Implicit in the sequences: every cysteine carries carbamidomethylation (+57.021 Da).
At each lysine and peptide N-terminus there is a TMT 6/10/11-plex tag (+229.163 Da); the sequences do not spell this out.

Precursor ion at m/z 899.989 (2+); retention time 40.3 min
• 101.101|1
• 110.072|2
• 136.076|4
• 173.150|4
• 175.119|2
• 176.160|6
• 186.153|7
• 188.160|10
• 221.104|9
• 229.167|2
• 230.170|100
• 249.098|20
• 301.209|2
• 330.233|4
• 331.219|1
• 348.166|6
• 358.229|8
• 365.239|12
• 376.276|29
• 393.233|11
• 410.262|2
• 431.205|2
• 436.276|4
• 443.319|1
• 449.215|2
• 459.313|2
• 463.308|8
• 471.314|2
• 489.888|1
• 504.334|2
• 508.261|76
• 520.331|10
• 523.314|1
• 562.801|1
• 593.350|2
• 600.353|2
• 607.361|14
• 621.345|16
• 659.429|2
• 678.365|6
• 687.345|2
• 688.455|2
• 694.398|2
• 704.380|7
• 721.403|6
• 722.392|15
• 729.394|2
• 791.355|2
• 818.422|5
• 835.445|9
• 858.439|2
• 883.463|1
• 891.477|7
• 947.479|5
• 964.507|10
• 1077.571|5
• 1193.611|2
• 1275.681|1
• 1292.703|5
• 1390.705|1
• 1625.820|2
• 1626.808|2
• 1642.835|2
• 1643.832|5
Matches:
- YN[+0.9840]LTLENNSGSK (0.90)
Mods: deamidation on N2
Monoisotopic mass: 1797.9514 Da
Cleavages seen: 10 of 11
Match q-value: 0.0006
Protein: Titin (Ttn, A2ASS6)
Residues the ladder does not order: L5-E6
Peaks accounted for: imm Y 136.08; tag ion 230.17; a1 365.24; y1 376.28; b1 393.23; y2 463.31; b2 508.26; y3 520.33; a3 593.35; y4 607.36; b3 621.35; a4 694.40; b4-H2O 704.38; y5 721.40; b4 722.39; y6-NH3 818.42; y6 835.45; precursor-NH3++ 891.48; y8 1077.57

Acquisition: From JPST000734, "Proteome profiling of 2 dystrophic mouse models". The sample derives from Mus musculus. The protein sample was treated with trypsin for digestion. Spectra from Q Exactive, fragmentation method HCD.